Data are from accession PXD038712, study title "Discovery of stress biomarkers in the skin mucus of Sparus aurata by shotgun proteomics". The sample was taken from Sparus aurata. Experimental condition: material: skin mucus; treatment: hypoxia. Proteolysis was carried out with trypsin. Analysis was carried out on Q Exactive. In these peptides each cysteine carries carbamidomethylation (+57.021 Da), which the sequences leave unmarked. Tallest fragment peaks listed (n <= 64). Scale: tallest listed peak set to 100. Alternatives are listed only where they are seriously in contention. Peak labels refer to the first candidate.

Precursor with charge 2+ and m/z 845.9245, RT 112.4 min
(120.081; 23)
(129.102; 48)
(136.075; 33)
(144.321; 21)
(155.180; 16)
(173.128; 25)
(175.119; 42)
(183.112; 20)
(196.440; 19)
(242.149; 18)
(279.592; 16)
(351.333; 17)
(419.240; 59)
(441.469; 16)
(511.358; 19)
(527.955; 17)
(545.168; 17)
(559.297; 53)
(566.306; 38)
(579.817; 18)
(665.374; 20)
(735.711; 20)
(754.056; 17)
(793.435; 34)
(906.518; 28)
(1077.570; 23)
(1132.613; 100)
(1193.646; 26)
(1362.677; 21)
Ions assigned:
ion	m/z
y9	1132.613
y3	419.240
y1	175.119
y4	566.306
y6	793.435
y7	906.518
a2	173.128
F immonium	120.081
b2-H2O	183.112
y5	665.374
int. LQ	242.149
Best candidate: VTEDNPELQVFPFR [99%]
Elemental formula: C77H115N19O24; Calculated monoisotopic mass: 1689.8362 Da; Matched intensity: 49%; Cleavages seen: 7 of 13; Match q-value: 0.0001; Protein match: RNA helicase aquarius (AQR, A0A671V0T6); Organism: Sparus aurata; Measured neutral mass: 1689.834 Da